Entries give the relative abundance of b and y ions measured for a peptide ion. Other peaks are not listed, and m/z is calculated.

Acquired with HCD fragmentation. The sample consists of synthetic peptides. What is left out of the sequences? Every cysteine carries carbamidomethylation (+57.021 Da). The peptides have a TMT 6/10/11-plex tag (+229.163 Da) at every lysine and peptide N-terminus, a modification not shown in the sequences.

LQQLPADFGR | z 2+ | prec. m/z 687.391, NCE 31
175.119 9 y1
232.140 2 y2
343.254 19 b1
379.209 100 y3
471.313 11 b2
494.236 2 y4
599.371 20 b3
662.326 20 y6
712.456 37 b4
775.410 7 y7
880.545 4 b6
903.468 6 y8
995.572 57 b7
1031.527 14 y9
1142.641 3 b8
1199.662 4 b9

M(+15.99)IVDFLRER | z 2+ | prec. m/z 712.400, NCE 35
175.119 100 y1
304.162 13 y2
360.711 7 y5^2+
377.206 21 b1
460.263 4 y3
467.759 2 y7^2+
490.290 7 b2
524.301 4 y8^2+
560.823 9 b7^2+
573.347 3 y4
589.358 6 b3
625.344 18 b8^2+
704.385 70 b4
720.415 92 y5
835.442 14 y6
851.453 5 b5
934.510 16 y7
1047.595 23 y8
1120.639 2 b7
1249.681 13 b8

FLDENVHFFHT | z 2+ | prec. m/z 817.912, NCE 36
257.124 19 y2
377.239 8 b1
404.193 7 y3
490.323 6 b2
542.785 38 b7^2+
551.261 4 y4
605.350 27 b3
616.319 12 b8^2+
688.320 3 y5
689.853 3 b9^2+
734.392 19 b4
758.383 1 b10^2+
848.435 90 b5
947.504 100 b6
1084.562 25 b7
1145.501 1 y9
1231.631 8 b8
1378.699 3 b9

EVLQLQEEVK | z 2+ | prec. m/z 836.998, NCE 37
359.213 100 b1
376.276 73 y1
458.281 88 b2
475.344 44 y2
571.365 70 b3
604.387 32 y3
699.424 93 b4
733.429 32 y4
812.508 41 b5
861.488 36 y5
940.567 25 b6
974.572 44 y6
1069.609 22 b7
1102.631 24 y7
1198.652 30 b8
1215.715 26 y8
1297.720 12 b9
1314.783 13 y9

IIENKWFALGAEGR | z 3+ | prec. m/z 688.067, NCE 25
175.119 6 y1
232.140 73 y2
343.254 20 b1
456.338 6 b2
489.242 10 y5
528.845 18 b5^2+
585.381 12 b3
602.326 6 y6
621.884 18 b6^2+
673.363 22 y7
682.388 47 y10^2+
695.418 21 b7^2+
730.937 23 b8^2+
739.409 19 y11^2+
787.479 26 b9^2+
803.931 11 y12^2+
815.990 13 b10^2+
820.431 13 y8
851.508 14 b11^2+
860.473 34 y13^2+
916.030 100 b12^2+
944.540 14 b13^2+
1006.510 7 y9

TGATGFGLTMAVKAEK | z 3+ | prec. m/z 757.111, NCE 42
331.218 46 b1
376.276 100 y1
388.239 48 b2
459.276 62 b3
467.310 22 y4^2+
505.318 36 y2
516.845 16 y5^2+
552.363 15 y6^2+
560.324 35 b4
576.355 74 y3
617.346 58 b5
617.883 11 y7^2+
668.407 9 y8^2+
724.949 3 y9^2+
753.460 7 y10^2+
764.414 29 b6
821.435 64 b7
826.994 2 y11^2+
847.489 11 b13^2+
855.505 7 y12^2+
883.008 4 b14^2+
906.029 3 y13^2+
933.613 26 y4
934.520 19 b8
941.547 2 y14^2+
970.058 3 y15^2+
1032.682 12 y5
1035.567 21 b9
1103.719 12 y6
1166.608 9 b10
1234.759 8 y7
1237.645 12 b11
1335.807 7 y8
1505.913 4 y10

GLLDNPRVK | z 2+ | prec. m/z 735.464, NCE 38
287.192 27 b1
364.753 7 y4^2+
376.276 42 y1
400.276 31 b2
421.774 63 y5^2+
475.344 14 y2
498.295 17 b7^2+
513.360 20 b3
547.830 7 b8^2+
628.387 100 b4
728.498 37 y4
742.430 29 b5
842.541 92 y5
957.568 15 y6
1070.652 15 y7

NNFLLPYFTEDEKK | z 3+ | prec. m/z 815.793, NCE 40
344.213 22 b1
367.270 9 y2^2+
376.276 29 y1
431.792 22 y3^2+
458.256 52 b2
489.305 5 y4^2+
553.827 4 y5^2+
605.324 90 b3
677.885 10 y7^2+
718.409 100 b4
733.534 11 y2
759.416 6 y8^2+
807.943 25 y9^2+
831.493 61 b5
862.576 15 y3
864.485 3 y10^2+
928.545 2 b6
977.603 10 y4
1051.582 3 y13^2+
1091.609 6 b7
1106.646 7 y5
1207.693 12 y6
1354.762 7 y7
1517.825 3 y8
1614.878 13 y9

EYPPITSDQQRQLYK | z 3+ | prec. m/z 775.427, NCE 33
359.213 58 b1
376.276 20 y1
468.795 2 y5^2+
522.276 67 b2
532.824 2 y6^2+
539.339 18 y2
596.854 91 y7^2+
619.329 8 b3
652.423 10 y3
654.367 3 y8^2+
697.883 3 y9^2+
748.407 10 y10^2+
772.899 11 b11^2+
780.482 12 y4
804.949 3 y11^2+
829.466 12 b5
836.928 2 b12^2+
853.475 23 y12^2+
893.470 12 b13^2+
902.002 100 y13^2+
930.513 6 b6
975.002 5 b14^2+
983.533 28 y14^2+
1017.545 2 b7
1132.572 16 b8
1192.700 3 y7

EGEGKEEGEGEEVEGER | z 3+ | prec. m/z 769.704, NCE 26
175.119 79 y1
304.162 3 y2
359.213 34 b1
361.183 72 y3
416.234 7 b2
480.282 15 b5^2+
490.226 9 y4
544.803 35 b6^2+
545.277 31 b3
589.294 31 y5
602.298 3 b4
609.324 57 b7^2+
637.835 15 b8^2+
702.356 54 b9^2+
718.337 27 y6
730.867 17 b10^2+
795.388 49 b11^2+
847.379 9 y7
853.408 5 y13^2+
859.910 100 b12^2+
881.918 39 y14^2+
904.401 37 y8
909.444 38 b13^2+
946.440 5 y15^2+
973.965 67 b14^2+
974.950 58 y16^2+
1002.476 16 b15^2+
1033.443 7 y9
1066.997 66 b16^2+
1090.465 36 y10
1217.641 1 b7
1219.507 15 y11
1348.550 9 y12